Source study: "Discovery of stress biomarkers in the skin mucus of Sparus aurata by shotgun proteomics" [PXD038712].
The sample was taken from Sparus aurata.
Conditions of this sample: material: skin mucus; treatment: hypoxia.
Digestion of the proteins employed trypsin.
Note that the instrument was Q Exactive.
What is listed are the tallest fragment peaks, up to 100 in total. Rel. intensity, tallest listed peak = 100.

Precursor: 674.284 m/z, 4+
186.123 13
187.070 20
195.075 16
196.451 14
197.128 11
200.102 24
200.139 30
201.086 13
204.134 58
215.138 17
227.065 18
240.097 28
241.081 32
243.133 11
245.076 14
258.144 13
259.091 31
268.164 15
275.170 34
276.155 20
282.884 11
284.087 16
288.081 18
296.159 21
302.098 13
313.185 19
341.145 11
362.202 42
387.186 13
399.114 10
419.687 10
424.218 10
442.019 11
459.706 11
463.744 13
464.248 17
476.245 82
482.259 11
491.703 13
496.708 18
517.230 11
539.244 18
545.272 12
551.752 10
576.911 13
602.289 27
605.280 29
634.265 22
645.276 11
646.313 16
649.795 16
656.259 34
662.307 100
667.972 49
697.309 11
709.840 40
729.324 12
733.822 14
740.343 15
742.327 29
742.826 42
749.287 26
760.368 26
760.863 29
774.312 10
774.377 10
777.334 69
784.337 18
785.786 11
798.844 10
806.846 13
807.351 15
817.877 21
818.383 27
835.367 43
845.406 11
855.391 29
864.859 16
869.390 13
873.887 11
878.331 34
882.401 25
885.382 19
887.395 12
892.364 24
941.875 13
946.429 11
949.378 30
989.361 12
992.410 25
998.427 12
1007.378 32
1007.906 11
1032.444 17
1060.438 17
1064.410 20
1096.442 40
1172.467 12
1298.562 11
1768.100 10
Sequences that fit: {"QAIEDKEKEEDGEEDGDDGENSAGK": "99%"}
Modified residues: none
Molecular formula: C105H164N30O53
Monoisotopic mass: 2693.1060 Da
Share of listed intensity explained: 38%
Backbone bonds with an ion: 12 of 24
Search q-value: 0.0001
Protein: Methionine aminopeptidase 2 (METAP2, A0A671WX45)
Species: Sparus aurata
Neutral mass: 2693.107 Da
Residues the ladder does not order: Q1-A2, E4-E14, G24-K25
Interpreted peaks: 662.307 = y7; 476.245 = y5; 777.334 = y8; 204.134 = y2; 362.202 = y4; 742.826 = b13-NH3++; 275.170 = y3; 949.378 = y10; 605.280 = y6; 742.327 = b13-H2O++; 892.364 = y9; 200.102 = b2; 296.159 = b3-NH3; 1064.410 = y11; 313.185 = b3; 539.244 = b5-H2O; 288.081 = internal DGD; 864.859 = b15-NH3++; 284.087 = internal EDG-H2O; 807.351 = b14-H2O++ 13C; 806.846 = b14-H2O++; 387.186 = internal EKE; 186.123 = y2-H2O; 258.144 = y3-NH3; 302.098 = internal EDG; 645.276 = y7-NH3; 1298.562 = b11-NH3; 1007.906 = b18-H2O++; 424.218 = b4-H2O